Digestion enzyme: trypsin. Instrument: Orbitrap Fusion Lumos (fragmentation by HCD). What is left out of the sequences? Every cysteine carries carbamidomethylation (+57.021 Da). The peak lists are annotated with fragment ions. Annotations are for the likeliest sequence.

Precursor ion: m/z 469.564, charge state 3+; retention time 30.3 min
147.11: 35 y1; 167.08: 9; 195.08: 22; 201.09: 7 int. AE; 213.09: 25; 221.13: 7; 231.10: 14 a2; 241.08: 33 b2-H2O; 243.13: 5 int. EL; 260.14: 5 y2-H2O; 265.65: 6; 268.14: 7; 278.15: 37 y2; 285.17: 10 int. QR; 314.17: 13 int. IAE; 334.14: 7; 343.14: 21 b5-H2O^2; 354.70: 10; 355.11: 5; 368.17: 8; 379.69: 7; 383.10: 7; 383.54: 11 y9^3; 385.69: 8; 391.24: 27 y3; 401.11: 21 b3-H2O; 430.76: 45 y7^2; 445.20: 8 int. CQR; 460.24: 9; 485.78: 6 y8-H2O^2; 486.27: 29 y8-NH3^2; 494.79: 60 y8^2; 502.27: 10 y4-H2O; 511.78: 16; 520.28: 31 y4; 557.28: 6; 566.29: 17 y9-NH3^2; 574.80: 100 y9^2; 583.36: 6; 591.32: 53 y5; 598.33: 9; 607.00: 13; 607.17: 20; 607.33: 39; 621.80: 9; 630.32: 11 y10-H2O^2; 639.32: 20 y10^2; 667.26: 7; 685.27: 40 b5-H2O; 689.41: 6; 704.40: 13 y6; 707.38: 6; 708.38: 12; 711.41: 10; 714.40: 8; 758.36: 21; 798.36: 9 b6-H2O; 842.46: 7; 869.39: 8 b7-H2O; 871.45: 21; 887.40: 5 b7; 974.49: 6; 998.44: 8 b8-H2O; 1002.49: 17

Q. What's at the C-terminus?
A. Residue: lysine (K).

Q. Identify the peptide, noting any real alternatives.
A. EECQRIAELMK
Assignment confidence: 99%